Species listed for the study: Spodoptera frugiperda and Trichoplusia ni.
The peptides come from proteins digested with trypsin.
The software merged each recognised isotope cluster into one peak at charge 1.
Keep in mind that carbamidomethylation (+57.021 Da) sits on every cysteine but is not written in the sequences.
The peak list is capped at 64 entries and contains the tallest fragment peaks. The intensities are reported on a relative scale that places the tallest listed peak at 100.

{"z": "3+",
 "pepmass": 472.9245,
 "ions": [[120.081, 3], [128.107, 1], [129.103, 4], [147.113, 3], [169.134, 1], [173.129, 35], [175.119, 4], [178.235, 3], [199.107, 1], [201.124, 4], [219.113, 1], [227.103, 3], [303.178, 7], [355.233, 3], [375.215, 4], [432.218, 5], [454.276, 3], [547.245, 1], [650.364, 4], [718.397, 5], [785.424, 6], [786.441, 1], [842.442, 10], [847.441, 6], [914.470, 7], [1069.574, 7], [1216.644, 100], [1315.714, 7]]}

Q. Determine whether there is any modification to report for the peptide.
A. None to report.

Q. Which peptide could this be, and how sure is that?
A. TVFARPVVDEQR
Estimated confidence: 99%

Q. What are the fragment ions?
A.
mz,ion
1216.644,y10
173.129,a2
842.442,y7
1315.714,y11
1069.574,y9
303.178,y2
432.218,y3
201.124,b2
175.119,y1
375.215,int. FAR
120.081,imm F
219.113,int. FA
547.245,y4

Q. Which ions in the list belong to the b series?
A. b2.

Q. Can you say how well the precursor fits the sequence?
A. The m/z calculates to 472.9246, so the error is -0.3 ppm.

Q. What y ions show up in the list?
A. y1, y2, y3, y4, y7, y9, y10 and y11.